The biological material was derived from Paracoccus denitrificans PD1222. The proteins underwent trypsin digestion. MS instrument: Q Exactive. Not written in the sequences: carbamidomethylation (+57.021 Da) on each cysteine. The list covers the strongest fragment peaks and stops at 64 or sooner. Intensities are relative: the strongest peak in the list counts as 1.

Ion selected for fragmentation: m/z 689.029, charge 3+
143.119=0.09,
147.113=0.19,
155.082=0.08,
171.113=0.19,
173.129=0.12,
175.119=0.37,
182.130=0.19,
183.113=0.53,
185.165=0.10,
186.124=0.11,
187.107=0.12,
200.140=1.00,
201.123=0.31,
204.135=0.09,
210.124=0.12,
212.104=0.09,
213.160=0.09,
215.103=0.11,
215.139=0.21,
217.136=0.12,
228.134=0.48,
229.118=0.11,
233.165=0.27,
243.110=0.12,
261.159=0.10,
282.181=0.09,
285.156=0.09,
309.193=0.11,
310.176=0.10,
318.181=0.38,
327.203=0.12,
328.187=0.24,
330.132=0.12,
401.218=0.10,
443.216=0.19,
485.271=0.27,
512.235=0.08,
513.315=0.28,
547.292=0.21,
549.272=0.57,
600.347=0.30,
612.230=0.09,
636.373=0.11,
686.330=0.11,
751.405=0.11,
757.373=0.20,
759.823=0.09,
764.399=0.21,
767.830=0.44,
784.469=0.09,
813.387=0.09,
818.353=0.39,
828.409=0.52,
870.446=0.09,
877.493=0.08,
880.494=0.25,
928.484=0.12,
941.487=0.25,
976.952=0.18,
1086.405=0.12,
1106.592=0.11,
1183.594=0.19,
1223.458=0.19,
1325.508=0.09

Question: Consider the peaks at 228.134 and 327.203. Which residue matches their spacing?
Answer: The gap equals 99.069 and corresponds to valine (V), which has a residue mass of 99.068.

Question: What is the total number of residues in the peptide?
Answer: Its length is 19 residues.

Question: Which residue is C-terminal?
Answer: Lysine [K].

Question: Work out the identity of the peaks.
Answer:
  147.113 y1 +K
  204.135 y2 +G
  549.272 y5 +PM[Oxidation]T
  686.330 y6 +H
  757.373 y7 +A
  828.409 y8 +A
  941.487 y9 +I
  1183.594 y11 +NQ
  228.134 b2 +QV
  327.203 b3 +V
  186.124 y2-18
  187.107 y2-17
  485.271 y5-64
  877.493 y9-64
  210.124 b2-18
  309.193 b3-18
  310.176 b3-17
  636.373 b6-18
  751.405 b7-18
  1106.592 b10-18
  200.140 a2
  328.187 int(VLD)
  330.132 int(DVD)
  443.216 int(LDVD)

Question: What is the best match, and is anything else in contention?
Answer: QVVLDVDLNQIAAHPM[Oxidation]TGK - 0.99

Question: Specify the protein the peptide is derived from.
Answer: YceI family protein (Pden_0892, A1B0F9), residues 134 to 152.

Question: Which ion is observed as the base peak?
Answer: m/z 200.140 is due to a2, that is, the first 2 residues (QV), charge 1+, minus CO.

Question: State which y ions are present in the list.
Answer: y1, y2, y5, y6, y7, y8, y9 and y11.